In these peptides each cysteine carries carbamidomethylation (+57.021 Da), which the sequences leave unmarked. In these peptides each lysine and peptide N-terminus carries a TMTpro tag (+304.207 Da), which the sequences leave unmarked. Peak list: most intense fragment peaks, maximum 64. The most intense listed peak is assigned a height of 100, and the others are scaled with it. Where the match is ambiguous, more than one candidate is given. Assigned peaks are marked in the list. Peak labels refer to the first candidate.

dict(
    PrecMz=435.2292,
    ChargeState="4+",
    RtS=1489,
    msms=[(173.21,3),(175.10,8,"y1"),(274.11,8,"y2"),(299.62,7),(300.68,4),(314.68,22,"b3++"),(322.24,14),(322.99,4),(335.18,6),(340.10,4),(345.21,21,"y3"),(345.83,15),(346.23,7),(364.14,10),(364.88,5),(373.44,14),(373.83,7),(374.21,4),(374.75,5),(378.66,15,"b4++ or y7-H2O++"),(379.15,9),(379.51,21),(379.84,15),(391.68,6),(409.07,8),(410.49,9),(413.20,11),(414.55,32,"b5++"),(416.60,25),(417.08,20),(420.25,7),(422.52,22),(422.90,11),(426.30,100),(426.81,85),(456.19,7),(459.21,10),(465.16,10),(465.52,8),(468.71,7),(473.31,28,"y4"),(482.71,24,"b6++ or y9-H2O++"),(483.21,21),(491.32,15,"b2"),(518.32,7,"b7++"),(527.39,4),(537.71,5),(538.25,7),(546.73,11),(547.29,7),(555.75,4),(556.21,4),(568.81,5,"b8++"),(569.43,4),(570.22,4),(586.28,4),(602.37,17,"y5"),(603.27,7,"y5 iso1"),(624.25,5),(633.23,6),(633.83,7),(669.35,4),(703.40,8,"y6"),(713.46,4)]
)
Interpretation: GEHQAHATEQAVR
Reliability: 0.99
Runners-up: none
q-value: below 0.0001 | Source protein: NAD(P)-binding domain-containing protein (KY5_6352c, A0A291QHT2) | Location: 114-126 | Taxon: Streptomyces formicae | Measured neutral mass: 1736.888 Da | Order not shown by the fragments: G1-E2, Q4-A5, H6-A7

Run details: Organism: Streptomyces formicae. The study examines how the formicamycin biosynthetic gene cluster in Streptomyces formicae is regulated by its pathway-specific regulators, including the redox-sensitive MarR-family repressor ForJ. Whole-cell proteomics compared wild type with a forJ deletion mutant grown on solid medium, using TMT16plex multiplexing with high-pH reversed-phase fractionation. Enzyme: trypsin. Recorded with CID fragmentation (instrument: Orbitrap Eclipse). MS2 resolution: low (0.5 m/z tolerance).